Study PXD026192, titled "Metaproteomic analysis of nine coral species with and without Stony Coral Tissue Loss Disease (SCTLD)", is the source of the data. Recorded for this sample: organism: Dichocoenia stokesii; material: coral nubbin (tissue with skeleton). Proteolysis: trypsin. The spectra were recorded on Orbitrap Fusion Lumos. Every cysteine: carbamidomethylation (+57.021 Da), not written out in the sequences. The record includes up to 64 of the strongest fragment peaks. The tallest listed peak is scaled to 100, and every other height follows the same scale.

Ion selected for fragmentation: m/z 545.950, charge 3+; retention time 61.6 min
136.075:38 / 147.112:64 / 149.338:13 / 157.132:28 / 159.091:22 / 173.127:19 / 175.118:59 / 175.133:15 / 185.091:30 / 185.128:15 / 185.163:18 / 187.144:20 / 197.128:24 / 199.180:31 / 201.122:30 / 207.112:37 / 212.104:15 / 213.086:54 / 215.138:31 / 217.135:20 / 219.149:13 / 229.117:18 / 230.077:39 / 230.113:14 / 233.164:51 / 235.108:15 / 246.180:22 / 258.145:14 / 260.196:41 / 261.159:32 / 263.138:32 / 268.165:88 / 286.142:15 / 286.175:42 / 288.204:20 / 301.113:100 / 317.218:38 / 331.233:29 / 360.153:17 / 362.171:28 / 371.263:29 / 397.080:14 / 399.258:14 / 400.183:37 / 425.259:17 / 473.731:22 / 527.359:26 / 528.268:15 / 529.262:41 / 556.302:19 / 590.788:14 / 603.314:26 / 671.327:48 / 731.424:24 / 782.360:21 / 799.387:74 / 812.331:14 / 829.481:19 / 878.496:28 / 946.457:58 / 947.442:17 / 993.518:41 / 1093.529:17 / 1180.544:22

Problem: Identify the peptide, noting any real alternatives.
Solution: QTLLSFFQDMHIR
ID confidence: 0.99

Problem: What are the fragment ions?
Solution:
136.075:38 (?) / 147.112:64 (?) / 149.338:13 (?) / 157.132:28 (?) / 159.091:22 (?) / 173.127:19 (?) / 175.118:59 (y1) / 175.133:15 (?) / 185.091:30 (?) / 185.128:15 (?) / 185.163:18 (?) / 187.144:20 (?) / 197.128:24 (?) / 199.180:31 (?) / 201.122:30 (?) / 207.112:37 (?) / 212.104:15 (b2-H2O) / 213.086:54 (b2-NH3) / 215.138:31 (?) / 217.135:20 (?) / 219.149:13 (?) / 229.117:18 (?) / 230.077:39 (?) / 230.113:14 (b2) / 233.164:51 (?) / 235.108:15 (?) / 246.180:22 (?) / 258.145:14 (?) / 260.196:41 (?) / 261.159:32 (?) / 263.138:32 (?) / 268.165:88 (?) / 286.142:15 (?) / 286.175:42 (?) / 288.204:20 (y2) / 301.113:100 (?) / 317.218:38 (?) / 331.233:29 (?) / 360.153:17 (?) / 362.171:28 (?) / 371.263:29 (?) / 397.080:14 (?) / 399.258:14 (?) / 400.183:37 (?) / 425.259:17 (y3) / 473.731:22 (y7^2) / 527.359:26 (?) / 528.268:15 (?) / 529.262:41 (?) / 556.302:19 (y4) / 590.788:14 (y9^2) / 603.314:26 (?) / 671.327:48 (y5) / 731.424:24 (?) / 782.360:21 (y6-NH3) / 799.387:74 (y6) / 812.331:14 (?) / 829.481:19 (?) / 878.496:28 (?) / 946.457:58 (y7) / 947.442:17 (?) / 993.518:41 (?) / 1093.529:17 (y8) / 1180.544:22 (y9)

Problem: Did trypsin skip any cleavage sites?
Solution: None present.

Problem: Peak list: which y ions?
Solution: y1, y2, y3, y4, y5, y6, y7, y8 and y9.